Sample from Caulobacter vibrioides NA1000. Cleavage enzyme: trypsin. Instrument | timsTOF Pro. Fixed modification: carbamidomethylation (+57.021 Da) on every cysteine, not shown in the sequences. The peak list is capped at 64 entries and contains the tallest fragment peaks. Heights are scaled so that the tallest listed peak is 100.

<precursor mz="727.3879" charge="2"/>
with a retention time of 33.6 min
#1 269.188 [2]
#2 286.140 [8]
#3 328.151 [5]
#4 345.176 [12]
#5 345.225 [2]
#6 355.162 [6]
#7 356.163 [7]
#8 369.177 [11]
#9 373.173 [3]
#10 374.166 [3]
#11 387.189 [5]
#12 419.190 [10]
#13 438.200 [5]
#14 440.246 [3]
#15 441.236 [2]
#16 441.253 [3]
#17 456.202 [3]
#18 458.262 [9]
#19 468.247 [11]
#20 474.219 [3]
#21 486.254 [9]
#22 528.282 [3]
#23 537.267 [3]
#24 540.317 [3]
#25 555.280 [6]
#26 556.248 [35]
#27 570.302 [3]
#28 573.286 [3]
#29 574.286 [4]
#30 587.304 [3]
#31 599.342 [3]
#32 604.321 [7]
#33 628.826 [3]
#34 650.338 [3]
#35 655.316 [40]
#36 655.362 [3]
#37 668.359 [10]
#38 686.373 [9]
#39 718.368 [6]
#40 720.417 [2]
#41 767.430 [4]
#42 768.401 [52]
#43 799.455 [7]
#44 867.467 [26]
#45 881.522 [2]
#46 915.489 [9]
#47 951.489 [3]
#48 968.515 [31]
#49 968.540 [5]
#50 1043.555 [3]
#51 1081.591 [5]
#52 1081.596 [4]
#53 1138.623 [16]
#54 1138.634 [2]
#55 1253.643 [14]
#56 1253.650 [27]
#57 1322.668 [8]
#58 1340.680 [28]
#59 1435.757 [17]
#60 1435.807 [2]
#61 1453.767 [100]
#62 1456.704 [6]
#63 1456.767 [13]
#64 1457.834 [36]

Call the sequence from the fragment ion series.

The precursor sits at m/z 727.3879 with charge 2+, so the neutral mass is 1452.761 Da.

Here is the y series, read from the C-terminus and starting from water plus a proton (19.018):
y(n) 419.190: +400.172 = residues not identified by this step
y(n) 556.248: +137.058 = H
y(n) 655.316: +99.068 = V
y(n) 768.401: +113.085 = L/I
y(n) 867.467: +99.066 = V
y(n) 968.515: +101.048 = T
y(n) 1081.596: +113.081 = L/I
y(n) 1138.623: +57.027 = G
y(n) 1253.650: +115.027 = a gap consistent with D
y(n) 1340.680: +87.030 = S
Remaining mass between the last y ion and MH+: 113.09 = L/I

Take a proton (1.007) as the start and read the b series from the N-terminus:
b(n) 373.173: +372.166 = a gap consistent with W + W
b(n) 486.254: +113.081 = L/I
b(n) 587.304: +101.050 = T
b(n) 686.373: +99.069 = V
b(n) 799.455: +113.082 = L/I

These steps get as far as LS<gap 115.027>GLTVLVH<gap 400.172>, leaving the gaps open. I and L are not distinguished.

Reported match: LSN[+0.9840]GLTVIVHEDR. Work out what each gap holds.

N[+0.9840] accounts for the 115.027 gap (calc. 115.027).
EDR accounts for the 400.172 gap (calc. 400.171).
The whole peptide comes to 1452.757 Da, against 1452.761 measured.

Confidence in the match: 99%
Fragment ions:
  286.140 int. N[+0.9840]GL
  345.176 a4
  355.162 b4-H2O
  373.173 b4
  387.189 int. N[+0.9840]GLT
  419.190 y3
  458.262 a5
  468.247 b5-H2O
  486.254 b5
  556.248 y4
  587.304 b6
  655.316 y5
  668.359 b7-H2O
  686.373 b7
  768.401 y6
  799.455 b8
  867.467 y7
  951.489 y8-NH3
  968.515 y8
  1081.596 y9
  1138.623 y10
  1253.650 y11
  1322.668 y12-H2O
  1340.680 y12
  1453.767 prec